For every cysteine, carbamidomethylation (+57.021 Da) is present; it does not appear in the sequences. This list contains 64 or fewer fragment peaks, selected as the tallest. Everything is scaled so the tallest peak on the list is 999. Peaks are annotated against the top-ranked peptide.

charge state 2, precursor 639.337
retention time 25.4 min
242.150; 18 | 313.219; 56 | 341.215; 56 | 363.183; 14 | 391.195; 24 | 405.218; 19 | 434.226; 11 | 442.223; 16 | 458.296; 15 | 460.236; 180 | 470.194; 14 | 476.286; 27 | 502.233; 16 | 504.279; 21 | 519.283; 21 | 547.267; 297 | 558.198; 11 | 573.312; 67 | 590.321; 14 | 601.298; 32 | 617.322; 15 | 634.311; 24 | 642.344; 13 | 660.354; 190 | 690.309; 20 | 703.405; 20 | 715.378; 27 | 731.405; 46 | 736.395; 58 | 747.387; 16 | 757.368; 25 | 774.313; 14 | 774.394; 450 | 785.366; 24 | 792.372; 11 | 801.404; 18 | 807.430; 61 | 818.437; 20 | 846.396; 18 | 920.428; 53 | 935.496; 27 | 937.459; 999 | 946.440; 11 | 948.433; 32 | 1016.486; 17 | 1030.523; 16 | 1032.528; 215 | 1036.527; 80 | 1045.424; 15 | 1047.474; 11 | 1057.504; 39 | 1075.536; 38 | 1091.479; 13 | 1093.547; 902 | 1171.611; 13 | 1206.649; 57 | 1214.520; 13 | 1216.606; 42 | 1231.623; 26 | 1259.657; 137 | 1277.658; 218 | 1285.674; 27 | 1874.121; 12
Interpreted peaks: 363.183 -> y(3) +DTK, 460.236 -> y(4) +P, 547.267 -> y(5) +S, 660.354 -> y(6) +L, 774.394 -> y(7) +N, 937.459 -> y(8) +Y, 1036.527 -> y(9) +V, 1093.547 -> y(10) +G, 242.150 -> b(3) +AIG, 341.215 -> b(4) +V, 504.279 -> b(5) +Y, 731.405 -> b(7) +NL, 818.437 -> b(8) +S, 1030.523 -> b(10) +PD, 442.223 -> y(4)-H2O, 642.344 -> y(6)-H2O, 757.368 -> y(7)-NH3, 920.428 -> y(8)-NH3, 1075.536 -> y(10)-H2O, 601.298 -> b(6)-NH3, 801.404 -> b(8)-NH3, 313.219 -> a(4), 476.286 -> a(5), 391.195 -> int. YNL
Rank 1: AIGVYNLSPDTK
Reliability: high, 99%
Modifications: none; Monoisotopic mass: 1276.6663 Da; Intensity explained: 72%; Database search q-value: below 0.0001; Organism: Periconia digitata; Observed mass: 1276.659 Da; Residues whose order the peaks leave open: A1-I2, T11-K12

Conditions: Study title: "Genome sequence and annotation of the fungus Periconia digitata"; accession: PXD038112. The analysed material came from Periconia digitata. Conditions of this sample: strain: Y3 (CNCM I-4278); material: mycelium. The enzyme used for digestion was trypsin. Data acquired on timsTOF Pro.